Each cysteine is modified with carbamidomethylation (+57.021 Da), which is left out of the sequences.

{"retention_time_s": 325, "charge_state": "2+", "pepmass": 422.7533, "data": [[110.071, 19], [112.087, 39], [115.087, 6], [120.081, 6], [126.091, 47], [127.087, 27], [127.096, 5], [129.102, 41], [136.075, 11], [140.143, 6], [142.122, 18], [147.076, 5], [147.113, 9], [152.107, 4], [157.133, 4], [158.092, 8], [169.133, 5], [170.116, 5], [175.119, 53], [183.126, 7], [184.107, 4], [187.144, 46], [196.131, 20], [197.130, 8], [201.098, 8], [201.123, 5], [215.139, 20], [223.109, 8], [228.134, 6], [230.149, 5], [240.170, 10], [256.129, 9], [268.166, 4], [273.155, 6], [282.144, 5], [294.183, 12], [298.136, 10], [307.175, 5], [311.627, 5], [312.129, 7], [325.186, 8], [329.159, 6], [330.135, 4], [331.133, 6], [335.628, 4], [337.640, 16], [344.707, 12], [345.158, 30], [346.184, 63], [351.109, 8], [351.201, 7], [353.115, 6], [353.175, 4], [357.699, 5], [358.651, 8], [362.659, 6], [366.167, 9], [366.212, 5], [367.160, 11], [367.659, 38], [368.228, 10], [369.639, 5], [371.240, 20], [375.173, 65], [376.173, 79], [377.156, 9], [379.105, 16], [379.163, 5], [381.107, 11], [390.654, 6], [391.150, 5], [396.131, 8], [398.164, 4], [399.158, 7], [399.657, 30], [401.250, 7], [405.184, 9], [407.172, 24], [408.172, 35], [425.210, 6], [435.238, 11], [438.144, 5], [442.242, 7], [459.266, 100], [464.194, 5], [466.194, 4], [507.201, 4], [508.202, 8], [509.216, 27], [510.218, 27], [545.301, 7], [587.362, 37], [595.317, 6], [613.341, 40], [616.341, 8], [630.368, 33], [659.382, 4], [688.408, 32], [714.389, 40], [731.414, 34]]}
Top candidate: ITK[Carbamyl]IGNR
Match probability: 85%
Other candidates: anything else (15%)
Elemental formula: C35H65N13O11
Mass error: -0.7 ppm
Intensity explained: 33%
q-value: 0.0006
Protein: Large ribosomal subunit protein bL17 (rplQ, O86775)
Location: 97-103
Species: Streptomyces coelicolor
Stretches of unproven order: G5-N6
Labelled peaks: {"Imm-R-NH3": 112.09, "y1-NH3": 158.09, "y1": 175.12, "a2": 187.14, "b2-H2O": 197.13, "b2": 215.14, "y5-NH3(2+)": 307.18, "y3-NH3": 329.16, "y3": 346.18, "y6-NH3(2+)": 357.70, "y6(2+)": 366.21, "b3-H2O": 368.23, "y4-NH3": 442.24, "y4": 459.27, "y5-NH3": 613.34, "y5": 630.37, "y6-NH3": 714.39, "y6": 731.41}

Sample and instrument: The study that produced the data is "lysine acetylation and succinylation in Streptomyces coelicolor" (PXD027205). This sample is of Streptomyces coelicolor origin. Mycelium from TSB with 50 mM glucose was lysed in urea buffer with deacetylase inhibitors, TCA-precipitated and trypsin-digested. Acetyl- or succinyl-lysine peptides were enriched with antibody beads and run by nanoLC-MS/MS, data-dependent top 20, on a Q Exactive Orbitrap. Conditions of this sample: strain: M145; material: mycelium cells; medium: TSB with 50 mM glucose; time: log phase, 2 days. The sample was digested using trypsin. Precursors were fragmented using HCD; instrument: Q Exactive HF-X.